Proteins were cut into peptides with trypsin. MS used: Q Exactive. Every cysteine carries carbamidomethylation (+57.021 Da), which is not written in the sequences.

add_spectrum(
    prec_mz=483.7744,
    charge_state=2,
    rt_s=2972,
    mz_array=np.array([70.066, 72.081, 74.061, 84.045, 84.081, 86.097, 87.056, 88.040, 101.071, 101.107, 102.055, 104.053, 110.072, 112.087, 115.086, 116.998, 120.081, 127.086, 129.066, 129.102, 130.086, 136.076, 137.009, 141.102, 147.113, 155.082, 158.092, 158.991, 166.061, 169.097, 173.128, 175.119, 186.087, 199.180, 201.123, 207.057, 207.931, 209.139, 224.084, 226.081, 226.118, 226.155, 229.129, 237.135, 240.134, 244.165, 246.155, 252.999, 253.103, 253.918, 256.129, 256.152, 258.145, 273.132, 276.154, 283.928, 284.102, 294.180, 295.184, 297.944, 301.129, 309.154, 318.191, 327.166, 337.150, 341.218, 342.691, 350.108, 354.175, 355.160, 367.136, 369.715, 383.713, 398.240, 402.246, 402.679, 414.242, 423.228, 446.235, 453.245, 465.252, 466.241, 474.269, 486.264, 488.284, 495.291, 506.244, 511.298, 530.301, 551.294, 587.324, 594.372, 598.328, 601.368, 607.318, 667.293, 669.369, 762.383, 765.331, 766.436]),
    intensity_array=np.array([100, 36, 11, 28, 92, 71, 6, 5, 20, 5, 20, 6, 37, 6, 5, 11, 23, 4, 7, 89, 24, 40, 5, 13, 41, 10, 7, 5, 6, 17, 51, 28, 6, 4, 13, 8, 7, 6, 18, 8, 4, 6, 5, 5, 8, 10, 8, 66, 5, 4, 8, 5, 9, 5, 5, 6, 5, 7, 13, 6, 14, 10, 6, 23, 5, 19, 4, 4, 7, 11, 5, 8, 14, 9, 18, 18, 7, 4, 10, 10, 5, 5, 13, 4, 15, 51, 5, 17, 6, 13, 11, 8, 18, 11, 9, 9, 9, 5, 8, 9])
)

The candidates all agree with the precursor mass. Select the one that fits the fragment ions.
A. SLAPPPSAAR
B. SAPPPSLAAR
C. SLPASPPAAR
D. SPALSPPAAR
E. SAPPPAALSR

Answer: C, SLPASPPAAR.

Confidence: secure, 99%
Annotation:
70.066 immonium P
86.097 immonium L/I
112.087 immonium R-17
158.092 y1-17
173.128 a2
175.119 y1
201.123 b2
229.129 y2-17
240.134 PAA internal
246.155 y2
256.129 PAS internal
256.152 y5^2+
383.713 y8^2+
414.242 y4
511.298 y5
598.328 y6
669.369 y7